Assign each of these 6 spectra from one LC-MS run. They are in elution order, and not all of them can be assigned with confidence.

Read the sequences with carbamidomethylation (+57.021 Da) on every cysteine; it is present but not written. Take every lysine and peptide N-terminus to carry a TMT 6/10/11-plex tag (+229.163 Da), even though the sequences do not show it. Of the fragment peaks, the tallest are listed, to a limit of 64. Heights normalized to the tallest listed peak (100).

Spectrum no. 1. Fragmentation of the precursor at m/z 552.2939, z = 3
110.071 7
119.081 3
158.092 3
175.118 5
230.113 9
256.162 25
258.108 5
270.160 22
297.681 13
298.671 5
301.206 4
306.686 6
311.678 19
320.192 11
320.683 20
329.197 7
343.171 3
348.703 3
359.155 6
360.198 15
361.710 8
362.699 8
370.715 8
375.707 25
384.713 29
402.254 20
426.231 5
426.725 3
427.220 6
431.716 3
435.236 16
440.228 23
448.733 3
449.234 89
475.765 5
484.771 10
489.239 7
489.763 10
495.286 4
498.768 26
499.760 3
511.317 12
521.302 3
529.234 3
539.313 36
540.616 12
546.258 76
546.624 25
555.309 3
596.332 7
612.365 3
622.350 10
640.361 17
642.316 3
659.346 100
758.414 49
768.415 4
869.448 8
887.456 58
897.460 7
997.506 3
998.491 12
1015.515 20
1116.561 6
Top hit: ATHTQEVLGEQGR
Confidence: 99%
Peaks accounted for:
110.071 7 imm H
119.081 3 ?
158.092 3 y_1-NH3+
175.118 5 y_1+
230.113 9 int(TQ)
256.162 25 ?
258.108 5 int(QE)
270.160 22 b_3++
297.681 13 ?
298.671 5 ?
301.206 4 b_1+
306.686 6 ?
311.678 19 b_4-H2O++
320.192 11 ?
320.683 20 b_4++
329.197 7 ?
343.171 3 y_3-NH3+
348.703 3 ?
359.155 6 int(TQE)
360.198 15 y_3+
361.710 8 ?
362.699 8 ?
370.715 8 ?
375.707 25 b_5-H2O++
384.713 29 b_5++
402.254 20 b_2+
426.231 5 ?
426.725 3 ?
427.220 6 ?
431.716 3 ?
435.236 16 ?
440.228 23 b_6-H2O++
448.733 3 ?
449.234 89 b_6++
475.765 5 ?
484.771 10 ?
489.239 7 y_4+
489.763 10 b_7-H2O++
495.286 4 ?
498.768 26 b_7++
499.760 3 ?
511.317 12 a_3+
521.302 3 b_3-H2O+
529.234 3 y_5-NH3+
539.313 36 b_3+
540.616 12 ?
546.258 76 y_5+
546.624 25 precursor-NH3+++
555.309 3 b_8++
596.332 7 ?
612.365 3 a_4+
622.350 10 b_4-H2O+
640.361 17 b_4+
642.316 3 y_6-NH3+
659.346 100 y_6+
758.414 49 y_7+
768.415 4 b_5+
869.448 8 y_8-H2O+
887.456 58 y_8+
897.460 7 b_6+
997.506 3 y_9-H2O+
998.491 12 y_9-NH3+
1015.515 20 y_9+
1116.561 6 y_10+

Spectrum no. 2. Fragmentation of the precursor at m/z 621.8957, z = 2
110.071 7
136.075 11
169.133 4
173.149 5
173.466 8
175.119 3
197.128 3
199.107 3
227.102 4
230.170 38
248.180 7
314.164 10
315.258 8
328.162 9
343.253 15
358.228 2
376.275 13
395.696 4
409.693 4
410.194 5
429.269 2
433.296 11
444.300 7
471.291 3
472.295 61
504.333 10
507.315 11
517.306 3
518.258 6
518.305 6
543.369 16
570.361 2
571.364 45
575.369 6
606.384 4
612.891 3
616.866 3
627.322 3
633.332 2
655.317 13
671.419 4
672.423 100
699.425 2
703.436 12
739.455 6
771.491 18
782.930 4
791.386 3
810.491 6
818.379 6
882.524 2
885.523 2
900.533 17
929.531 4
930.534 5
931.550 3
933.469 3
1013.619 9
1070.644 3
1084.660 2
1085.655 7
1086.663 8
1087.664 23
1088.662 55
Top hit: LEVPAAGK
Confidence: 99%
Peaks accounted for:
110.071 7 ?
136.075 11 ?
169.133 4 int(VP-CO)
173.149 5 ?
173.466 8 ?
175.119 3 ?
197.128 3 int(VP)
199.107 3 ?
227.102 4 ?
230.170 38 cleaved tag
248.180 7 ?
314.164 10 ?
315.258 8 a_1+
328.162 9 ?
343.253 15 b_1+
358.228 2 ?
376.275 13 y_1+
395.696 4 ?
409.693 4 ?
410.194 5 ?
429.269 2 ?
433.296 11 y_2+
444.300 7 a_2+
471.291 3 ?
472.295 61 b_2+
504.333 10 y_3+
507.315 11 ?
517.306 3 ?
518.258 6 ?
518.305 6 ?
543.369 16 a_3+
570.361 2 ?
571.364 45 b_3+
575.369 6 y_4+
606.384 4 ?
612.891 3 precursor-H2O++
616.866 3 ?
627.322 3 ?
633.332 2 ?
655.317 13 ?
671.419 4 ?
672.423 100 y_5+
699.425 2 ?
703.436 12 ?
739.455 6 b_5+
771.491 18 y_6+
782.930 4 ?
791.386 3 ?
810.491 6 b_6+
818.379 6 ?
882.524 2 y_7-H2O+
885.523 2 ?
900.533 17 y_7+
929.531 4 ?
930.534 5 ?
931.550 3 ?
933.469 3 ?
1013.619 9 ?
1070.644 3 ?
1084.660 2 ?
1085.655 7 ?
1086.663 8 ?
1087.664 23 ?
1088.662 55 ?

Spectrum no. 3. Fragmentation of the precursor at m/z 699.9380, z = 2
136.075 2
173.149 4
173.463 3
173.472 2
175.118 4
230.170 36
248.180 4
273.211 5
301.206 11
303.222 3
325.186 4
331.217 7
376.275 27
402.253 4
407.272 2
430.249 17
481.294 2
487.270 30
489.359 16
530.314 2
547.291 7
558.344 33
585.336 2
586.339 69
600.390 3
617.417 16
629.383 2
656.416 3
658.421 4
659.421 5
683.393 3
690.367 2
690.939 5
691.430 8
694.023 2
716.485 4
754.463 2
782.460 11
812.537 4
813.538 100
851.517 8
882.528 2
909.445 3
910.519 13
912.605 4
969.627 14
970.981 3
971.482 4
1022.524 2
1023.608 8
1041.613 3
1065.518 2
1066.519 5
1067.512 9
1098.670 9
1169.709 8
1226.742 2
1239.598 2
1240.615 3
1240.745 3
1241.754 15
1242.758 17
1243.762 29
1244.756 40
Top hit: AEGVPVQLK
Confidence: 99%
Peaks accounted for:
136.075 2 ?
173.149 4 ?
173.463 3 ?
173.472 2 ?
175.118 4 ?
230.170 36 cleaved tag
248.180 4 ?
273.211 5 a_1+
301.206 11 b_1+
303.222 3 ?
325.186 4 int(PVQ)
331.217 7 ?
376.275 27 y_1+
402.253 4 a_2+
407.272 2 y_5++
430.249 17 b_2+
481.294 2 ?
487.270 30 b_3+
489.359 16 y_2+
530.314 2 ?
547.291 7 ?
558.344 33 a_4+
585.336 2 ?
586.339 69 b_4+
600.390 3 y_3-NH3+
617.417 16 y_3+
629.383 2 ?
656.416 3 ?
658.421 4 ?
659.421 5 ?
683.393 3 b_5+
690.367 2 ?
690.939 5 precursor-H2O++
691.430 8 precursor-NH3++
694.023 2 ?
716.485 4 y_4+
754.463 2 a_6+
782.460 11 b_6+
812.537 4 ?
813.538 100 y_5+
851.517 8 ?
882.528 2 a_7+
909.445 3 ?
910.519 13 b_7+
912.605 4 y_6+
969.627 14 y_7+
970.981 3 ?
971.482 4 ?
1022.524 2 ?
1023.608 8 b_8+
1041.613 3 ?
1065.518 2 ?
1066.519 5 ?
1067.512 9 ?
1098.670 9 y_8+
1169.709 8 ?
1226.742 2 ?
1239.598 2 ?
1240.615 3 ?
1240.745 3 ?
1241.754 15 ?
1242.758 17 ?
1243.762 29 ?
1244.756 40 ?

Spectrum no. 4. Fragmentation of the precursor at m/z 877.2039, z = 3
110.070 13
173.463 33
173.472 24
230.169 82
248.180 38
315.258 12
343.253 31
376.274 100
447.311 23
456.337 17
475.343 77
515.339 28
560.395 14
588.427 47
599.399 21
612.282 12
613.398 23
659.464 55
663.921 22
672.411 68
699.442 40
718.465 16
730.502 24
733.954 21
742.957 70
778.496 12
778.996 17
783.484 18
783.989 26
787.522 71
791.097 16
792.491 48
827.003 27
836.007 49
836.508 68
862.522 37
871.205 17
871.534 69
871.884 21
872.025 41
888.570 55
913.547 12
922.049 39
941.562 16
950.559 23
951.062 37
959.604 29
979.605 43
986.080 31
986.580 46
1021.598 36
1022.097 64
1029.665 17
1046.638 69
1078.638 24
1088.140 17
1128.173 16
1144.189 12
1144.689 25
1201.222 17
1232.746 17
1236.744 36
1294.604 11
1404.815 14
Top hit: LLTDKPVTASVSATGAAIVK
Confidence: 99%
Peaks accounted for:
110.070 13 ?
173.463 33 ?
173.472 24 ?
230.169 82 cleaved tag
248.180 38 ?
315.258 12 a_1+
343.253 31 b_1+
376.274 100 y_1+
447.311 23 ?
456.337 17 b_2+
475.343 77 y_2+
515.339 28 b_5++
560.395 14 ?
588.427 47 y_3+
599.399 21 ?
612.282 12 ?
613.398 23 b_7++
659.464 55 y_4+
663.921 22 b_8++
672.411 68 b_4+
699.442 40 b_9++
718.465 16 ?
730.502 24 y_5+
733.954 21 b_10-H2O++
742.957 70 b_10++
778.496 12 ?
778.996 17 ?
783.484 18 b_11-H2O++
783.989 26 b_11-H2O++ iso1
787.522 71 y_6+
791.097 16 ?
792.491 48 b_11++
827.003 27 b_12-H2O++
836.007 49 b_12++
836.508 68 b_12++ iso1
862.522 37 b_13-H2O++
871.205 17 precursor-H2O+++
871.534 69 ?
871.884 21 ?
872.025 41 ?
888.570 55 y_7+
913.547 12 ?
922.049 39 b_14++
941.562 16 b_15-H2O++
950.559 23 b_15++
951.062 37 b_15++ iso1
959.604 29 y_8+
979.605 43 y_16++
986.080 31 b_16++
986.580 46 b_16++ iso1
1021.598 36 b_17++
1022.097 64 b_17++ iso1
1029.665 17 b_5+
1046.638 69 y_9+
1078.638 24 y_18-H2O++
1088.140 17 ?
1128.173 16 ?
1144.189 12 y_19++
1144.689 25 y_19++ iso1
1201.222 17 ?
1232.746 17 y_11+
1236.744 36 ?
1294.604 11 ?
1404.815 14 y_13+

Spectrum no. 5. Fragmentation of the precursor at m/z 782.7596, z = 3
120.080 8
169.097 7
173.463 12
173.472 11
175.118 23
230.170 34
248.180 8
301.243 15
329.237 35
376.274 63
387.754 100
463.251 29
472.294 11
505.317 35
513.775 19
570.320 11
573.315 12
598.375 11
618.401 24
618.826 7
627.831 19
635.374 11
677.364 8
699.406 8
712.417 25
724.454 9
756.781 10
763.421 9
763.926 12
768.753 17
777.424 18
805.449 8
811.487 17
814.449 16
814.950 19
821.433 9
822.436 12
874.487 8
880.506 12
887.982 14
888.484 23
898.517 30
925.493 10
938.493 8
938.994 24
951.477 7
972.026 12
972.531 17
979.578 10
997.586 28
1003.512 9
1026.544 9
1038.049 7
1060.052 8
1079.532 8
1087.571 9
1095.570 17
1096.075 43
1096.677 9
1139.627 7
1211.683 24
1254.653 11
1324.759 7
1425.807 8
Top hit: IELRPTSIEQETFPAMVR
Confidence: 60%
Peaks accounted for:
120.080 8 imm F
169.097 7 ?
173.463 12 ?
173.472 11 ?
175.118 23 y_1+
230.170 34 cleaved tag
248.180 8 ?
301.243 15 ?
329.237 35 ?
376.274 63 ?
387.754 100 ?
463.251 29 ?
472.294 11 b_2+
505.317 35 ?
513.775 19 ?
570.320 11 ?
573.315 12 y_5+
598.375 11 ?
618.401 24 ?
618.826 7 ?
627.831 19 ?
635.374 11 ?
677.364 8 ?
699.406 8 ?
712.417 25 ?
724.454 9 b_4-NH3+
756.781 10 ?
763.421 9 b_11++
763.926 12 b_11++ iso1
768.753 17 ?
777.424 18 ?
805.449 8 ?
811.487 17 ?
814.449 16 ?
814.950 19 ?
821.433 9 y_7+
822.436 12 ?
874.487 8 ?
880.506 12 ?
887.982 14 ?
888.484 23 ?
898.517 30 ?
925.493 10 ?
938.493 8 ?
938.994 24 ?
951.477 7 ?
972.026 12 ?
972.531 17 ?
979.578 10 ?
997.586 28 ?
1003.512 9 ?
1026.544 9 ?
1038.049 7 ?
1060.052 8 ?
1079.532 8 ?
1087.571 9 ?
1095.570 17 ?
1096.075 43 ?
1096.677 9 ?
1139.627 7 ?
1211.683 24 ?
1254.653 11 ?
1324.759 7 ?
1425.807 8 ?

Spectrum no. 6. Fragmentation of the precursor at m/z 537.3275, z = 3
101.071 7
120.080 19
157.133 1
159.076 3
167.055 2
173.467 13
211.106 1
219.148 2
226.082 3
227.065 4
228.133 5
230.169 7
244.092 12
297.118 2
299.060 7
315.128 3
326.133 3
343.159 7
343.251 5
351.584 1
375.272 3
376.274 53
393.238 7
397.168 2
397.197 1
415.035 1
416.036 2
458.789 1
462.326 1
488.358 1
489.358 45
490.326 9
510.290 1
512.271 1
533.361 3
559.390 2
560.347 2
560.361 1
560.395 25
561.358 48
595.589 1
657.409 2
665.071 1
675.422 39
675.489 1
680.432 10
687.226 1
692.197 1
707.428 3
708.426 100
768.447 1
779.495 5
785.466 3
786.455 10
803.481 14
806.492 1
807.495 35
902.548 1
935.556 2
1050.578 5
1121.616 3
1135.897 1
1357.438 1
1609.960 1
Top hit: LFAFVQDALK
Confidence: 99%
Peaks accounted for:
101.071 7 imm Q
120.080 19 imm F
157.133 1 ?
159.076 3 ?
167.055 2 ?
173.467 13 ?
211.106 1 ?
219.148 2 ?
226.082 3 ?
227.065 4 ?
228.133 5 int(VQ)
230.169 7 cleaved tag
244.092 12 int(QD)
297.118 2 ?
299.060 7 ?
315.128 3 int(QDA)
326.133 3 ?
343.159 7 int(VQD)
343.251 5 b_1+
351.584 1 ?
375.272 3 ?
376.274 53 y_1+
393.238 7 y_5-H2O++
397.168 2 ?
397.197 1 ?
415.035 1 ?
416.036 2 ?
458.789 1 ?
462.326 1 a_2+
488.358 1 ?
489.358 45 y_2+
490.326 9 b_2+
510.290 1 ?
512.271 1 ?
533.361 3 a_3+
559.390 2 ?
560.347 2 ?
560.361 1 ?
560.395 25 y_3+
561.358 48 b_3+
595.589 1 ?
657.409 2 y_4-H2O+
665.071 1 ?
675.422 39 y_4+
675.489 1 ?
680.432 10 a_4+
687.226 1 ?
692.197 1 ?
707.428 3 ?
708.426 100 b_4+
768.447 1 ?
779.495 5 a_5+
785.466 3 y_5-H2O+
786.455 10 y_5-NH3+
803.481 14 y_5+
806.492 1 ?
807.495 35 b_5+
902.548 1 y_6+
935.556 2 b_6+
1050.578 5 b_7+
1121.616 3 b_8+
1135.897 1 ?
1357.438 1 ?
1609.960 1 precursor+

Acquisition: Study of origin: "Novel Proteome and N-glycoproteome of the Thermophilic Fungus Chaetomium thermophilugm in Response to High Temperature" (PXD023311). Biological source: Thermochaetoides thermophila. Experimental condition: strain: CGMCC 3.17990; material: mycelium; medium: CCM medium; time: 3 days growth; temperature: 30, 50 and 55 °C mixed in one TMT set; fraction: 7. Digestion of the proteins employed trypsin. The mass spectrometer used was Q Exactive Plus, with HCD as the fragmentation method.